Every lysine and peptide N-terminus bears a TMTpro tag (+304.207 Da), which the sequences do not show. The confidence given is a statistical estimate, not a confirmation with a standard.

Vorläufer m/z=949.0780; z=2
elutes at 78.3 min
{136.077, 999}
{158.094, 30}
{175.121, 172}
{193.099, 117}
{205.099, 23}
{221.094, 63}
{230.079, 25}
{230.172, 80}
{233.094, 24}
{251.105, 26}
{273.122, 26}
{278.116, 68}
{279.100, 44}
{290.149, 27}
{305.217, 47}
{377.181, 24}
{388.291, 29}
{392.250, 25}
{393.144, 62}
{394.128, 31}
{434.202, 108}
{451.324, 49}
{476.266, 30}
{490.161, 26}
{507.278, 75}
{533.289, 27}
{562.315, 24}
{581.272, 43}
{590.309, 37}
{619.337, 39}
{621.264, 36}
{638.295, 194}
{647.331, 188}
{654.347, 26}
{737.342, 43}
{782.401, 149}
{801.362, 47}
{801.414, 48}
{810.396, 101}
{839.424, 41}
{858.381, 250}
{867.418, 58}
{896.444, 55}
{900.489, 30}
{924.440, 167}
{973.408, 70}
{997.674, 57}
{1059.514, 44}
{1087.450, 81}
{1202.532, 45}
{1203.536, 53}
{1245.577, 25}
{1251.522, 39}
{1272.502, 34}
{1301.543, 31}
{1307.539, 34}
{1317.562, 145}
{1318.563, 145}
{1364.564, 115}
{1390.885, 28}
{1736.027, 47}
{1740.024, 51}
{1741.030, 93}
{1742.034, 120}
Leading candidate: SDFFVNKK, probability 90%
Elemental formula: C70[13C]21H144N14[15N]6O22; Calculated mass: 1896.1291 Da; Share of listed intensity explained: 8%; Bonds covered: 6 of 7; Protein: Probable E3 ubiquitin-protein ligase HERC4 (Herc4, Q6PAV2); Location: 28-35; Species: Mus musculus; Measured neutral mass: 1896.141 Da
Annotated peaks: 305.217 whole tag; 392.250 b1+; 451.324 y1+; 507.278 b2+; 654.347 b3+; 801.414 b4+; 900.489 b5+; 997.674 y3+; 1390.885 y6+

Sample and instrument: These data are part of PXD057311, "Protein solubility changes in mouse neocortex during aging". Sample species: Mus musculus. The sample: run type: fraction series; material: neocortex; fraction: basic pH fraction 30. The protease used was trypsin. Recorded with HCD fragmentation (instrument: Orbitrap Exploris 480).